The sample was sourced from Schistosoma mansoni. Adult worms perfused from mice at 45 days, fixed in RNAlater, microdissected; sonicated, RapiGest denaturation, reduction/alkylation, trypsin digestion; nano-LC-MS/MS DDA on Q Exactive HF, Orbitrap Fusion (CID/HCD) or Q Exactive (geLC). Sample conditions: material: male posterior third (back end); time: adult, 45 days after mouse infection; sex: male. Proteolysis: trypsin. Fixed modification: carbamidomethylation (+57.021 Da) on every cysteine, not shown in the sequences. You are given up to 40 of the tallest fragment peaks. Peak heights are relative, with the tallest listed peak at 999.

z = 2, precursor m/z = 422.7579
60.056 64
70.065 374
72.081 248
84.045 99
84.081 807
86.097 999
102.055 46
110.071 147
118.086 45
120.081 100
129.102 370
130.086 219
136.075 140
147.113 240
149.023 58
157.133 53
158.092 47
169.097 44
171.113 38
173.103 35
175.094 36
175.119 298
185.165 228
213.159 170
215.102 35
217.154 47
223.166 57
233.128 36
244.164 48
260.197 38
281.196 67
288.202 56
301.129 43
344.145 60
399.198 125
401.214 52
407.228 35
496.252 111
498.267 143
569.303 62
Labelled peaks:
| m/z | ion |
|---|---|
| 147.113 | y1 +K |
| 260.197 | y2 +L |
| 129.102 | y1-H2O |
| 130.086 | y1-NH3 |
| 344.145 | DVE internal |
| 72.081 | imm. V |
| 84.045 | imm. E-H2O |
| 84.081 | imm. K-NH3 |
| 86.097 | imm. L/I |
| 102.055 | imm. E |
Possible peptides:
1. KDVELLK: tentative
Observed mass: 843.501 Da